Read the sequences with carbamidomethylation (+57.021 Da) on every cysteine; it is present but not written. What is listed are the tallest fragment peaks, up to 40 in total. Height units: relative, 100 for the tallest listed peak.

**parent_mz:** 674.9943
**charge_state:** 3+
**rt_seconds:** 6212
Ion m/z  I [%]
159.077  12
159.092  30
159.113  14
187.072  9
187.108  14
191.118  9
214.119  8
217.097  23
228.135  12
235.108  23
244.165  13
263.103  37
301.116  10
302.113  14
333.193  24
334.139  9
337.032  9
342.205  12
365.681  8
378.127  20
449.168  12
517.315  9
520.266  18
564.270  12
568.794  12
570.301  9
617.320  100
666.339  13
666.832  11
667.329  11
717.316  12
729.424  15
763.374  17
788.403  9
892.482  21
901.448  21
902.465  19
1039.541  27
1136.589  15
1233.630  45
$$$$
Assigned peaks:
- y2+ +WK, 333.193
- y4+ +IA, 517.315
- y8+, 902.465
- y9+ +H, 1039.541
- y9++, 520.266
- y10+ +P, 1136.589
- y10++, 568.794
- y11+ +P, 1233.630
- y11++, 617.320
- b2+ +FD, 263.103
- b3+ +D, 378.127
- b4+ +A, 449.168
- a2+, 235.108
- int DA-CO, 159.077
- int DA, 187.072
- int NL, 228.135
- int DAN, 301.116
- imm(W), 159.092
Proposed sequence: FDDANLNPPHQAADIAWK
Confidence: 99%
Chemical formula: C91H131N25O28
Error: +0.8 ppm
Residues the ladder does not order: F1-D2, N5-N7, Q11-D14, I15-A16, W17-K18

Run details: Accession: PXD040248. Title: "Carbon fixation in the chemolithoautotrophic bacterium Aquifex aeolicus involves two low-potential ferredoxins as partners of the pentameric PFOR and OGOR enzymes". The material is from Aquifex aeolicus. Sample conditions: strain: VF5; material: cells; medium: SME mineral medium with H2/CO2 and thiosulfate; time: late exponential phase; extract: soluble fraction. The protease here was trypsin. MS2 spectra: HCD, acquired on Q Exactive.